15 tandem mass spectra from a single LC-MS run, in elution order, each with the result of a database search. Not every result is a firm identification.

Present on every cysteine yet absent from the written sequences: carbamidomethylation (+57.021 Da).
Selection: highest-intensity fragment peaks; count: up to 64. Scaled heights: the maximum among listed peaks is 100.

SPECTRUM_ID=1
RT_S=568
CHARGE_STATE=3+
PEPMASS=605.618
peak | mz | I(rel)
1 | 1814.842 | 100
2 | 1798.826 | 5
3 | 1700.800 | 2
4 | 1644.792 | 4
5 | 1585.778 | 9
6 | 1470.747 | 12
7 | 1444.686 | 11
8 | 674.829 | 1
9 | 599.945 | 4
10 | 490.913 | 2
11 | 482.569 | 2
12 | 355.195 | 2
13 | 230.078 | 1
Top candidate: NDDPQTASRPWDKER 60%; none of these 40%
Measured neutral mass: 1813.832 Da
Peak assignments: 230.078 b2 | 599.945 parent-NH3³⁺ | 1470.747 y12 | 1585.778 y13 | 1700.800 y14 | 1814.842 parent

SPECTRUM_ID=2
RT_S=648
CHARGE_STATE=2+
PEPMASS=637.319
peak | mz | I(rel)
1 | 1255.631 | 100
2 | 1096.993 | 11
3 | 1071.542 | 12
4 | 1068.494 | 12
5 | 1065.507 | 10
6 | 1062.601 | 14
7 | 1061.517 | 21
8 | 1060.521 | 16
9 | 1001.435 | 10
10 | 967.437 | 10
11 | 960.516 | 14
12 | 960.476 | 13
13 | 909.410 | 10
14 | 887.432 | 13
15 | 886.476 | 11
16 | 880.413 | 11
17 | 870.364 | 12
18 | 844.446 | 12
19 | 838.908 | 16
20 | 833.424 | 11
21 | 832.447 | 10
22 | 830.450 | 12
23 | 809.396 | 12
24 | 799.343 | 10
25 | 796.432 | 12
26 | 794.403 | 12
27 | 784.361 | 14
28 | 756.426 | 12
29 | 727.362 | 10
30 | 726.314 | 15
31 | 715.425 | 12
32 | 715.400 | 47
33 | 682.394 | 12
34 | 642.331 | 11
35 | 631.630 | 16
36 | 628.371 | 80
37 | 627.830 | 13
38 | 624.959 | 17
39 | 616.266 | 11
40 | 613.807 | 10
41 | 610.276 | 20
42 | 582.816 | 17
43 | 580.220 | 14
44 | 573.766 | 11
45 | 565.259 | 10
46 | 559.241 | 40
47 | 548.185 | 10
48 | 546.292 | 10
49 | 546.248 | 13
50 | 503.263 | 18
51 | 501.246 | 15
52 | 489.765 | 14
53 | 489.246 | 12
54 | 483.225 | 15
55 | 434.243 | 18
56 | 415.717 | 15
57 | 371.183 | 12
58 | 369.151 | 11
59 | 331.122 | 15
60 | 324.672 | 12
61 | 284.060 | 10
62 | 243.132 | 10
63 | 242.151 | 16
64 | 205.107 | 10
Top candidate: VNTDESPAIATR 90%
Formula: C52H88N16O21 | Measured neutral mass: 1272.623 Da
Peak assignments: 559.241 b5 | 628.371 y6 | 715.400 y7 | 844.446 y8 | 909.410 b9-H2O | 1060.521 y10 | 1061.517 y10+i

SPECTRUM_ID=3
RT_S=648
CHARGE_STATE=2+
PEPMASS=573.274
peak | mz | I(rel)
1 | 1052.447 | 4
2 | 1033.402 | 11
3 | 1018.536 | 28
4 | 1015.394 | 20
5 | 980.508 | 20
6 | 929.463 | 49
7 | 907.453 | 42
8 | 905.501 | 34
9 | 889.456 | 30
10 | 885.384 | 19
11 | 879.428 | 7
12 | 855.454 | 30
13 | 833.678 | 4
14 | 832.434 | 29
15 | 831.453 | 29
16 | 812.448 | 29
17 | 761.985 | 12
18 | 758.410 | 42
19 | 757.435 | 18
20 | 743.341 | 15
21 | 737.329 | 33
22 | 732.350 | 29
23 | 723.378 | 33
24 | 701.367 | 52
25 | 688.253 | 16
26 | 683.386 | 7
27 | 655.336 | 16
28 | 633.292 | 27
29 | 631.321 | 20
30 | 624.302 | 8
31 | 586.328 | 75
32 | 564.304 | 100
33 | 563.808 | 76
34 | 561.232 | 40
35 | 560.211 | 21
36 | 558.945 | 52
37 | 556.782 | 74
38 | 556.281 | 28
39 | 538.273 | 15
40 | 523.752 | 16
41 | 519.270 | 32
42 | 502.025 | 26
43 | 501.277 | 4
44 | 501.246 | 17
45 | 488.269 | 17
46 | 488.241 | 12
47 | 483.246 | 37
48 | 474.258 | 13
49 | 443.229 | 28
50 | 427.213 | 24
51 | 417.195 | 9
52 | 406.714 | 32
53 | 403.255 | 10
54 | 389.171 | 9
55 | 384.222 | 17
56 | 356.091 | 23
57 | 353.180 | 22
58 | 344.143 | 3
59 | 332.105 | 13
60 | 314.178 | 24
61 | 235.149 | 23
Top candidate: SEDIDPTVNR 90%
Formula: C46H76N14O20 | Measured neutral mass: 1144.533 Da
Peak assignments: 332.105 b3 | 560.211 b5 | 586.328 y5 | 701.367 y6 | 929.463 y8

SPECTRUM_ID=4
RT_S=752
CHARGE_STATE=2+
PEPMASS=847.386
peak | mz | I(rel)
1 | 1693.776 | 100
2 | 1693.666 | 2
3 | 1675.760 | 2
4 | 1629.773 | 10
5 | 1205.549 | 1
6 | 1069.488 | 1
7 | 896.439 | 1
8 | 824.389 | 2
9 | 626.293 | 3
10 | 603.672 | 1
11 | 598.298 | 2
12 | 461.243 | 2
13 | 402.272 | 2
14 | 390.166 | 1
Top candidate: LM(+15.99)EVHGDYSEDVGVK 90%
Formula: C72H112N18O27S | Measured neutral mass: 1692.757 Da
Peak assignments: 390.166 b3 | 402.272 y4 | 626.293 b5 | 896.439 y8 | 1205.549 y11 | 1693.776 parent

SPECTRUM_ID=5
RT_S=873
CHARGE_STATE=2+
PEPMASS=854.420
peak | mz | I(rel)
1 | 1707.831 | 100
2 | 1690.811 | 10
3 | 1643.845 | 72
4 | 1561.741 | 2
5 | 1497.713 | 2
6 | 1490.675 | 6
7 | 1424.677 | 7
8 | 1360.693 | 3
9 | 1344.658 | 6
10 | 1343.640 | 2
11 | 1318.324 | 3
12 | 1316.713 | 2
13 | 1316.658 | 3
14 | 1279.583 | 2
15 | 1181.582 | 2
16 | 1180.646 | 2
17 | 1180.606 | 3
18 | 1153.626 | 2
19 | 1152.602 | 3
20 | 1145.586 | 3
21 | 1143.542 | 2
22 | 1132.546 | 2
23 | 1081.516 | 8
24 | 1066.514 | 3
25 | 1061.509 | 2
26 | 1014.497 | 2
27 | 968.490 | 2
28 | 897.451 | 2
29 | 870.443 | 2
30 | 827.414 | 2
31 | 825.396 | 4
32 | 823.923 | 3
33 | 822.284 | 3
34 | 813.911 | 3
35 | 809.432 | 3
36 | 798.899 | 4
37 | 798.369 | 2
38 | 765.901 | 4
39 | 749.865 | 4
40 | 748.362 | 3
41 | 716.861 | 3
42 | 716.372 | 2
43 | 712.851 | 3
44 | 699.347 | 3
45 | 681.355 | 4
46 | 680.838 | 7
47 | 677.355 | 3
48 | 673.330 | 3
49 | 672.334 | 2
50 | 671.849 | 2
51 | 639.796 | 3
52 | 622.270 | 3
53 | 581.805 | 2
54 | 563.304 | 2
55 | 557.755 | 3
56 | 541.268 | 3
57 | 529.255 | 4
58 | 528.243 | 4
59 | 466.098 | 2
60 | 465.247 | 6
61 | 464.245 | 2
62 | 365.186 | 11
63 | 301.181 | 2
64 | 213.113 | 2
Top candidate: (+42.01)-AVAPTAREENVYM(+15.99)AK 99%
Formula: C73H118N20O25S | Measured neutral mass: 1706.825 Da
Peak assignments: 365.186 y3 | 464.245 b5-H2O | 528.243 y4 | 541.268 b10²⁺ | 581.805 b11-H2O²⁺ | 672.334 b12²⁺ | 712.851 y12²⁺ | 748.362 y13²⁺ | 1081.516 b10 | 1152.602 a11 | 1180.606 b11 | 1343.640 b12 | 1360.693 y12-CH4SO | 1424.677 y12 | 1490.675 b13 | 1561.741 b14 | 1707.831 parent

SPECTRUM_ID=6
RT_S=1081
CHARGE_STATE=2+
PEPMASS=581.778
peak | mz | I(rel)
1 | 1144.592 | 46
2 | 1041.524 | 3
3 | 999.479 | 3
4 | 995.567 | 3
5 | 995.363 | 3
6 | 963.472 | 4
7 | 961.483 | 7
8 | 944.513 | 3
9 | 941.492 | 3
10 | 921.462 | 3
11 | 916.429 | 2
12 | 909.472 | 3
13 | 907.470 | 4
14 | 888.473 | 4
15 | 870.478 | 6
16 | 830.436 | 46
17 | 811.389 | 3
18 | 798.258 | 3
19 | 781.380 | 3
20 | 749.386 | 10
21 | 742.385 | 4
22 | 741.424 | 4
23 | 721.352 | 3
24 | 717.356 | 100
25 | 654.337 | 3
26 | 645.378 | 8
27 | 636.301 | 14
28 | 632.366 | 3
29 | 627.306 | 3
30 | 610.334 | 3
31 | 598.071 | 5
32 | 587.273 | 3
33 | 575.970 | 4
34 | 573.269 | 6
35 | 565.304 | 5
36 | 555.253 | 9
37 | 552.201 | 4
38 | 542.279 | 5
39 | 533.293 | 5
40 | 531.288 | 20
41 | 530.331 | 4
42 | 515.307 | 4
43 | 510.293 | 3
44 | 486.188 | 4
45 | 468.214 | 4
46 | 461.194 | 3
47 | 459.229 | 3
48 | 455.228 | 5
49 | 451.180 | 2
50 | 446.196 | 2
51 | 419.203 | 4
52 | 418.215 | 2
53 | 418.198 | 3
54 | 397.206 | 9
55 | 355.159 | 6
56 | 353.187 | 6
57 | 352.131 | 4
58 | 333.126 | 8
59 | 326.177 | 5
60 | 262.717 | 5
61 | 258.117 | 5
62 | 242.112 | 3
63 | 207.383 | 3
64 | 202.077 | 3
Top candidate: SNMIGEIENR 99%
Formula: C46H79N15O18S | Measured neutral mass: 1161.541 Da
Peak assignments: 333.126 b3 | 418.198 y3 | 531.288 y4 | 573.269 parent-NH3²⁺ | 717.356 y6 | 830.436 y7 | 961.483 y8

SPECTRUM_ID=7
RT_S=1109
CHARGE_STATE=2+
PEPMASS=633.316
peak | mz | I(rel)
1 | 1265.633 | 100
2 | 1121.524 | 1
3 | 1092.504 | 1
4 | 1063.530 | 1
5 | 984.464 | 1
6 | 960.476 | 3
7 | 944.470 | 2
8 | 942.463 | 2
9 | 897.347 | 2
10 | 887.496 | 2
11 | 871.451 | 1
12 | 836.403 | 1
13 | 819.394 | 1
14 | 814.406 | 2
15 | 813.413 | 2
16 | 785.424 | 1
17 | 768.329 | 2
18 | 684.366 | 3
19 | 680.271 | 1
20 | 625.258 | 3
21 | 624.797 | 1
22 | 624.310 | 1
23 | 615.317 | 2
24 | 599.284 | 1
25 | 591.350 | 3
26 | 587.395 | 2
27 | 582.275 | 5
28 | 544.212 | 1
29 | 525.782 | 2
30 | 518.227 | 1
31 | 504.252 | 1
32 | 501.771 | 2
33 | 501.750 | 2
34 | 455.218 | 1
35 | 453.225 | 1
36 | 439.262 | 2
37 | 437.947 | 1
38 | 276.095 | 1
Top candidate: RIVEADEFMR 90%
Formula: C54H88N16O17S | Measured neutral mass: 1264.617 Da
Peak assignments: 453.225 y3 | 582.275 y4 | 624.310 parent-H2O²⁺ | 624.797 parent-NH3²⁺ | 680.271 y5-NH3 | 684.366 b6 | 768.329 y6 | 813.413 b7 | 942.463 b8-H2O | 960.476 b8 | 1092.504 y9-NH3 | 1265.633 parent

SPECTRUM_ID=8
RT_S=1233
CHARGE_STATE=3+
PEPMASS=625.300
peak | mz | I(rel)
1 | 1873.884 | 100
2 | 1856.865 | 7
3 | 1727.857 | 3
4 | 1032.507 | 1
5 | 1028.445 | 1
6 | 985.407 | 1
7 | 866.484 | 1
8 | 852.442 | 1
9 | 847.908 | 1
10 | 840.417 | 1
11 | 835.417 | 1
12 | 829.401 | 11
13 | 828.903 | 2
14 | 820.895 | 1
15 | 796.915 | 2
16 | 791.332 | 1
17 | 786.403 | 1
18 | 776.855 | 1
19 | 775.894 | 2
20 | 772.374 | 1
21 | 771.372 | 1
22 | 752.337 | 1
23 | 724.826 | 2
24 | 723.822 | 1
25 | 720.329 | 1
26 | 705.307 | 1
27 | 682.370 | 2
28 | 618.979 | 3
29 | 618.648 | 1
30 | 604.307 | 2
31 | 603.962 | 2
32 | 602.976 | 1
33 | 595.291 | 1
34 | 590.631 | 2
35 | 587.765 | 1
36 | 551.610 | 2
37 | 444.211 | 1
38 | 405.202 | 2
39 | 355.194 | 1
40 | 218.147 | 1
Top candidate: M(+15.99)GTLIDRFDEHDGPVR 90%
Formula: C79H124N24O27S | Measured neutral mass: 1872.878 Da
Peak assignments: 405.202 y7²⁺ | 723.822 b12²⁺ | 752.337 b13²⁺ | 775.894 y13-H2O²⁺ | 835.417 y14²⁺ | 1873.884 parent

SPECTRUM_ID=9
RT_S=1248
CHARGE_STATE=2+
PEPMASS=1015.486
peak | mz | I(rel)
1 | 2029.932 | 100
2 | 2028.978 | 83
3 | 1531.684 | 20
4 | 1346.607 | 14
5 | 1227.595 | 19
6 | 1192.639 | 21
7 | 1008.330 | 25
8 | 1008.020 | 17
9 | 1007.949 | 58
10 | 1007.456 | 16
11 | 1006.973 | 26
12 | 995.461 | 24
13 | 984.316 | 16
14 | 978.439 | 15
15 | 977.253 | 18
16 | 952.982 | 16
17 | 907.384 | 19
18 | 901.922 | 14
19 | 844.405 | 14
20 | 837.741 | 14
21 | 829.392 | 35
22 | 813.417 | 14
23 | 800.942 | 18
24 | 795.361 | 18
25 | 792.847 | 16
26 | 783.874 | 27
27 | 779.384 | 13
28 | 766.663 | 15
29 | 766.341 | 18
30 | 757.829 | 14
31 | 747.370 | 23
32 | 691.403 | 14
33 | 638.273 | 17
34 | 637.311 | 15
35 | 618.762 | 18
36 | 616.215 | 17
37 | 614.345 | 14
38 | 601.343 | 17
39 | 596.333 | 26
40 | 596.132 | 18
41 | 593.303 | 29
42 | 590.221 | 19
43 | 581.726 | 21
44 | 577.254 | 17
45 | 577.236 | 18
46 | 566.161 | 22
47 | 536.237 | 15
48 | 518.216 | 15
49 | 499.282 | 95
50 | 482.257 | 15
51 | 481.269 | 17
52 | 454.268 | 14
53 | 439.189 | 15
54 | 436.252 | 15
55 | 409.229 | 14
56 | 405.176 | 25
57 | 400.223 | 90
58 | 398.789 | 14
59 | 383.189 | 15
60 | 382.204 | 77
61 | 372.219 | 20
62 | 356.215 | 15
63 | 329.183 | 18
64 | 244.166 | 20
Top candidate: NITAVPVQEDSEGLSEGER 90%
Formula: C83H136N24O35 | Measured neutral mass: 2028.957 Da
Peak assignments: 329.183 b3 | 382.204 b4-H2O | 383.189 b4-NH3 | 400.223 b4 | 481.269 b5-H2O | 482.257 b5-NH3 | 499.282 b5 | 577.254 y5 | 596.333 b6 | 747.370 y7 | 757.829 y14-NH3²⁺ | 766.341 y14²⁺ | 901.922 y17²⁺ | 1006.973 parent-NH3²⁺ | 1531.684 y14

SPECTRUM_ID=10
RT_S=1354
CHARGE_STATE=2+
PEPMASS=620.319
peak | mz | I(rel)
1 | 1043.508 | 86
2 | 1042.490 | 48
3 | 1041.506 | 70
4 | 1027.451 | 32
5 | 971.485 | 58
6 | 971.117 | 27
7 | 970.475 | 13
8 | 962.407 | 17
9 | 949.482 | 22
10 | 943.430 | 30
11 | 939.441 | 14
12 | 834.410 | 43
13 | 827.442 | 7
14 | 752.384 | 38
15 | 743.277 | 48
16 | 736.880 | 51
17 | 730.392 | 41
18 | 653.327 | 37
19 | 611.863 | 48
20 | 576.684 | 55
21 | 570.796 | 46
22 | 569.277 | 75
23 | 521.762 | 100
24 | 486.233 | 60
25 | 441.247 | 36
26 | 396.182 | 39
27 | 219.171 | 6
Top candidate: VVASMFNTVSGK 90%
Formula: C54H90N14O17S | Measured neutral mass: 1238.623 Da
Peak assignments: 570.796 y11²⁺ | 752.384 y7 | 949.482 b9 | 970.475 y9 | 1041.506 y10

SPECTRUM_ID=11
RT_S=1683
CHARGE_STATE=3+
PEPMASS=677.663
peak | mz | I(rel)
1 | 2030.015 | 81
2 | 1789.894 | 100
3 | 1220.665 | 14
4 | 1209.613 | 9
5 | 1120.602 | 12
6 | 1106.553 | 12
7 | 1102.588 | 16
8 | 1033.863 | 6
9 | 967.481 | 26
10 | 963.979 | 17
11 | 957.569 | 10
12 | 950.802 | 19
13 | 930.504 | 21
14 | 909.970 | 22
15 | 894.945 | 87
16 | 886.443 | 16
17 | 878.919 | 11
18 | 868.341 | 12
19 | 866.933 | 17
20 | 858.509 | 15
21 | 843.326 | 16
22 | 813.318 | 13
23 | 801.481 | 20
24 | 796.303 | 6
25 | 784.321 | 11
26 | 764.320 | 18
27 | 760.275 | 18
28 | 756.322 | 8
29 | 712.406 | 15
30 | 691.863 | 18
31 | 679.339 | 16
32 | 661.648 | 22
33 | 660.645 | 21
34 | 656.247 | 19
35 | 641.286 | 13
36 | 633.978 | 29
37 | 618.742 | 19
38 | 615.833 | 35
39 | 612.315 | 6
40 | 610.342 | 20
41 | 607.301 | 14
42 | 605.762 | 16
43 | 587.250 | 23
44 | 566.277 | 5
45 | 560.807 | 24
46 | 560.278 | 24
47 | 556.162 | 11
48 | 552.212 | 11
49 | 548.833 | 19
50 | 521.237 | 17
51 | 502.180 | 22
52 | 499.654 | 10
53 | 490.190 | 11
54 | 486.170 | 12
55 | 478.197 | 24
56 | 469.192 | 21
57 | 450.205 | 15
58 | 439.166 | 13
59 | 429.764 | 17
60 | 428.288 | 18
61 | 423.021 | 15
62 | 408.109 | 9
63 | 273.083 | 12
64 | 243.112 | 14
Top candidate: NQGSDFYVDFGSASKPALK 90%
Formula: C91H135N23O30 | Measured neutral mass: 2029.967 Da
Peak assignments: 243.112 b2 | 428.288 y4 | 429.764 y9²⁺ | 502.180 b5 | 560.807 y11²⁺ | 610.342 y12²⁺ | 691.863 y13²⁺ | 801.481 y8 | 858.509 y9 | 886.443 y17-NH3²⁺ | 894.945 y17²⁺ | 1102.588 y11-H2O | 1120.602 y11

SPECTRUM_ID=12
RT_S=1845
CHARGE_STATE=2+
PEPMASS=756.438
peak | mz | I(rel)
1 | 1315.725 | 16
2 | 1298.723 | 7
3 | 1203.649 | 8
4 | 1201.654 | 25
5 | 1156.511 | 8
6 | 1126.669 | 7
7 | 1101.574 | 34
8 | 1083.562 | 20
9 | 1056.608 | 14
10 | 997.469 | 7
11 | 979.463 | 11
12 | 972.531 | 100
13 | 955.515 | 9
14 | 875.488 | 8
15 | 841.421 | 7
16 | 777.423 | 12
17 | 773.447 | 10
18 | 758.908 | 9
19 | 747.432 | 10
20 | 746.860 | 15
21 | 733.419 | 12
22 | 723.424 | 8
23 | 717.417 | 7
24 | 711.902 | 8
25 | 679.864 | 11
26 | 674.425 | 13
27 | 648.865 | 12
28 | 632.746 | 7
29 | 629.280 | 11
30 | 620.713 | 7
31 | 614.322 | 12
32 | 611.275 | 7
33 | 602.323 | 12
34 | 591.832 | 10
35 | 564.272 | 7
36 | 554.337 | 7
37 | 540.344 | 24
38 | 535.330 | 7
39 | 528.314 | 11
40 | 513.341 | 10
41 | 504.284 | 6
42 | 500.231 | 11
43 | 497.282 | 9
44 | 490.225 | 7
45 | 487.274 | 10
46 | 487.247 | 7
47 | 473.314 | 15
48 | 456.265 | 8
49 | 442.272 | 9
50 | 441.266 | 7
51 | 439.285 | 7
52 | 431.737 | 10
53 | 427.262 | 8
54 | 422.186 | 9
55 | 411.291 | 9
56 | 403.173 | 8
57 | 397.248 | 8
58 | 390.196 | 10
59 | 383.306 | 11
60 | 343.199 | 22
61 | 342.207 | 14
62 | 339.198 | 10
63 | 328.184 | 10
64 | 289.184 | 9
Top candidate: VVIVEPSDTVLAAAK 90%
Formula: C68H118N16O22 | Measured neutral mass: 1510.861 Da
Peak assignments: 289.184 y3 | 343.199 y4-NH3 | 411.291 b4 | 441.266 internal VIVE | 473.314 y5 | 500.231 internal PSDTV | 540.344 b5 | 591.832 y12-H2O²⁺ | 648.865 y13-NH3²⁺ | 747.432 parent-H2O²⁺ | 875.488 y9 | 955.515 y10-NH3 | 972.531 y10 | 1083.562 y11-H2O | 1101.574 y11

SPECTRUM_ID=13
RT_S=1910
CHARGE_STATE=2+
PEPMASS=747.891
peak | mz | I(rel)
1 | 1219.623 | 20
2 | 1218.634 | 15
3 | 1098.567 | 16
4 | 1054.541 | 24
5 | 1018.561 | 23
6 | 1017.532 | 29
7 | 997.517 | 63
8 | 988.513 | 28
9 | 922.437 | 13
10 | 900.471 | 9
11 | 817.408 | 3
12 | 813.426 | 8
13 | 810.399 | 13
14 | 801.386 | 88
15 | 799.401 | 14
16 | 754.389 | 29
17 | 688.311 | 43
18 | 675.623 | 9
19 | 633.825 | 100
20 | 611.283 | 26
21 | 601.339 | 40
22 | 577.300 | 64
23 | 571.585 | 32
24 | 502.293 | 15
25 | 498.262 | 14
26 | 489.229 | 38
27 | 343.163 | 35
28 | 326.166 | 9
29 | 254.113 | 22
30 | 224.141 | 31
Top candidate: DLPATPVFAYGTSR 90%
Formula: C68H103N17O21 | Protein: Multicopper oxidase LPR1-like (LOC104243943, A0A1U7YE60) | Measured neutral mass: 1493.767 Da
Peak assignments: 326.166 b3 | 498.262 b5 | 577.300 b6-H2O | 633.825 y12²⁺ | 801.386 y7 | 900.471 y8 | 997.517 y9 | 1098.567 y10

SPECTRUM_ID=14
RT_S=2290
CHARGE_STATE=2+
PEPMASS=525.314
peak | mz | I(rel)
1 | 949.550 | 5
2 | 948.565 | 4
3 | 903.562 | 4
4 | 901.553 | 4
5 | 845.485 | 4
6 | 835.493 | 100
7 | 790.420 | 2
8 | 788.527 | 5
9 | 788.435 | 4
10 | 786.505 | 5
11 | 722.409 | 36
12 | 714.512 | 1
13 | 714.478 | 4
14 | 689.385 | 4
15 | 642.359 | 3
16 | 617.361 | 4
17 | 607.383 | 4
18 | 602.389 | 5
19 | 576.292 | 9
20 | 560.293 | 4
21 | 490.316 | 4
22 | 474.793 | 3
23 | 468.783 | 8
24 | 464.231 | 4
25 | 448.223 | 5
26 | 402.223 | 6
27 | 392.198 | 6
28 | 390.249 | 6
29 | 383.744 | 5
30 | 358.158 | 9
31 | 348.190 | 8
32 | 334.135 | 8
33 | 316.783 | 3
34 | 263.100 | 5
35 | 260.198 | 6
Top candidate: TLLDYALLK 99%
Formula: C50H84N10O14 | Measured neutral mass: 1048.613 Da
Peak assignments: 260.198 y2 | 348.190 internal YAL | 474.793 y8²⁺ | 607.383 y5 | 722.409 y6 | 835.493 y7

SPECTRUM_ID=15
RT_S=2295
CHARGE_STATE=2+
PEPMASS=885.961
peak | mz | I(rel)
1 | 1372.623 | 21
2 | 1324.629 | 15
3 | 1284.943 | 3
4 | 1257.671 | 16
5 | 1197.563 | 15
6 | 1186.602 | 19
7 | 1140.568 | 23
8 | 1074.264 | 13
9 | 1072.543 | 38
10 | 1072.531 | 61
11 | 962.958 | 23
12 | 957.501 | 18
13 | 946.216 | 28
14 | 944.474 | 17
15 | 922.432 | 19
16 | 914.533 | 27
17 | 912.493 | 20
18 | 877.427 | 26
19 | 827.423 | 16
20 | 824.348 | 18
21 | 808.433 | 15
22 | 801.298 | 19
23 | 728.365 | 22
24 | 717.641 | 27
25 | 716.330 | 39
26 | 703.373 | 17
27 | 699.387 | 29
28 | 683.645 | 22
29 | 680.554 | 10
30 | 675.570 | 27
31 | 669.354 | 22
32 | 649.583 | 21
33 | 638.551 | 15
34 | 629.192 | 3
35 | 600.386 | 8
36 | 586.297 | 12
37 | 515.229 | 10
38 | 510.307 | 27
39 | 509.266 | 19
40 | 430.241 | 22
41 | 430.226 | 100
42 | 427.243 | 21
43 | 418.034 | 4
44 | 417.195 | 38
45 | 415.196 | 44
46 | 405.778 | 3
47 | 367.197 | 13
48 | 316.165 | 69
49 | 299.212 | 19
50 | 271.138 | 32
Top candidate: VGMINALQELSNAPEGK 90%
Formula: C75H127N21O26S | Measured neutral mass: 1769.907 Da
Peak assignments: 430.226 y4 | 586.297 b6 | 699.387 b7 | 827.423 y16-H2O²⁺ | 877.427 parent-NH3²⁺ | 944.474 y9 | 1072.531 y10

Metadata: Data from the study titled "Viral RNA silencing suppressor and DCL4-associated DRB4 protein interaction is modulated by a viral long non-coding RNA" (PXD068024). organism=Nicotiana benthamiana. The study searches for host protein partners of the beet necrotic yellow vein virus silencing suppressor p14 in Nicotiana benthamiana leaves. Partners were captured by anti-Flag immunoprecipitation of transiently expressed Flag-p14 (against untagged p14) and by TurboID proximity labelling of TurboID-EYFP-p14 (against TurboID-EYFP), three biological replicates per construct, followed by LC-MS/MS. Agroinfiltrated leaves; biotin 200 µM for 6 h; RIPA lysis, desalting, streptavidin bead enrichment, on-bead trypsin digestion; nanoElute 2 with timsTOF Pro 2, DDA. Anti-Flag immunoprecipitation runs on Q Exactive Plus. The sample: material: leaf; treatment: TurboID-EYFP-p14 (bait); extract: streptavidin enrichment of biotinylated proteins; dose: 200 µM biotin; time: 40 h post-infiltration plus 6 h biotin; method: timsTOF Pro 2, DDA. Proteins were proteolysed with trypsin.